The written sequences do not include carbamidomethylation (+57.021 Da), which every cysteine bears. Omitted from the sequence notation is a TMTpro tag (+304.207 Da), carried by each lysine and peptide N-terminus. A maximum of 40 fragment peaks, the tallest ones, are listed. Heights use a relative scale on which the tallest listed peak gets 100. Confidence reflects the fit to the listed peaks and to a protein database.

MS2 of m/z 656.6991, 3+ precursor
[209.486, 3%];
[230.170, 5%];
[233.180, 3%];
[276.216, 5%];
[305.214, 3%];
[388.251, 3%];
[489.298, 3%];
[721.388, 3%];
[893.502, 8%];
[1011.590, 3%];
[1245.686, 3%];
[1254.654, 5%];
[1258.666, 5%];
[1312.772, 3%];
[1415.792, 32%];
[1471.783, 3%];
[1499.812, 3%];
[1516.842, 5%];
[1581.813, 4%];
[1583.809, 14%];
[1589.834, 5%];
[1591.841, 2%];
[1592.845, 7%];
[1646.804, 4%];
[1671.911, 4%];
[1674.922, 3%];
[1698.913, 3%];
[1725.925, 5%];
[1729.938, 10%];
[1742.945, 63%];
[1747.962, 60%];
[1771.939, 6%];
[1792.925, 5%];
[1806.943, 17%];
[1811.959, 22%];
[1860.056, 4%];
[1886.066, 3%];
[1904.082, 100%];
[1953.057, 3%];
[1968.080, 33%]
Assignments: 893.502 = y6; 1415.792 = y11; 1516.842 = y12 +T; 721.388 = b4; 1499.812 = y12-NH3; 489.298 = b2-CH4SO; 1011.590 = b7-CH4SO; 1968.080 = precursor; 305.214 = intact tag
Rank 1: M[Oxidation]TPAPTRPSGSNK (good, 90%)
Modifications: oxidation on M1 | Formula: C71[13C]14H144N20[15N]4O26S | Monoisotopic mass: 1967.0755 Da | Precursor mass error: -0.0 ppm | Intensity explained: 19% | Backbone bonds with an ion: 4 of 12 | From protein: Coatomer subunit delta (ARCN1, A0A9F2KUM3) | Taxon: Python bivittatus | Observed mass: 1967.075 Da | Order taken from the database: P3-A4, P5-R7, P8-K13

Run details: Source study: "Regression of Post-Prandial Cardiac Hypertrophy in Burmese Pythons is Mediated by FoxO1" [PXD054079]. The specimen is from Python bivittatus. The peptides come from proteins digested with trypsin. Measured on Q Exactive HF-X. Peaks come from MaxQuant's processed lists, in which most multiply charged fragments are given as 1+.